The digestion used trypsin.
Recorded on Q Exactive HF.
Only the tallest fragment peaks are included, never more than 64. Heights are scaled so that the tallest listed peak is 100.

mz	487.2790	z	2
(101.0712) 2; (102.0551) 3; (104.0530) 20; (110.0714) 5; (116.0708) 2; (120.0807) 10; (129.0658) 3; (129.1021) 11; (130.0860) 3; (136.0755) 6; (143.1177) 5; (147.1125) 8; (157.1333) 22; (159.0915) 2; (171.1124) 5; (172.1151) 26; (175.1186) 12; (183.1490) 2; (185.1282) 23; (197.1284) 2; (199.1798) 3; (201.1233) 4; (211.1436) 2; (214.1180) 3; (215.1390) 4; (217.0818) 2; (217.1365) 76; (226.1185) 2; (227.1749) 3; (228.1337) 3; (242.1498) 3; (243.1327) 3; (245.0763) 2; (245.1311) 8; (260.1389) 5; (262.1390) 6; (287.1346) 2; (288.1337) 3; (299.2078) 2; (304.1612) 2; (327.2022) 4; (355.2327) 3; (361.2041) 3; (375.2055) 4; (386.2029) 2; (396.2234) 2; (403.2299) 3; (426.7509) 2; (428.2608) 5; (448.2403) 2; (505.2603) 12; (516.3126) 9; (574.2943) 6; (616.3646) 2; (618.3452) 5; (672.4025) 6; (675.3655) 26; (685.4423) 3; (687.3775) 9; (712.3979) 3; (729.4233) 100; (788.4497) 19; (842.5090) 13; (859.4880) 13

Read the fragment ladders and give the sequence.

Taking the precursor at m/z 487.2790 with its charge of 2+, we get a neutral mass of 972.543 Da.

Stepping through the y ions from the C-terminus, beginning from water plus a proton (19.018):
y1 175.1186: +156.1008 = R
y2 304.1612: +129.0426 = E
y3 403.2299: +99.0687 = V
y4 516.3126: +113.0827 = L/I
y(n) 672.4025: +156.0899 = a gap that fits R, or G + V (order open)
y(n) 729.4233: +57.0208 = G
y(n) 842.5090: +113.0857 = L/I
Step from the final y ion to the whole peptide (MH+): 131.04 = M

These steps get as far as MLG[156.0899 Da]LVER, leaving the gaps open. Mass does not tell L from I, so L stands for either.

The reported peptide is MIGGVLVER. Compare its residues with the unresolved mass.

Gap 156.0899 -> GV (156.090)
Calculated mass 972.543 Da; observed 972.543 Da.

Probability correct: 0.99
Fragment assignments: 729.4233 y7; 217.1365 a2; 104.0530 imm(M); 842.5090 y8; 175.1186 y1; 516.3126 y4; 245.1311 b2; 672.4025 y6; 171.1124 internal IG; 143.1177 internal IG-28; 327.2022 internal IGGV; 214.1180 internal GGV; 102.0551 imm(E); 403.2299 y3; 228.1337 internal IGG; 712.3979 y7-17; 287.1346 y2-17; 304.1612 y2; 386.2029 y3-17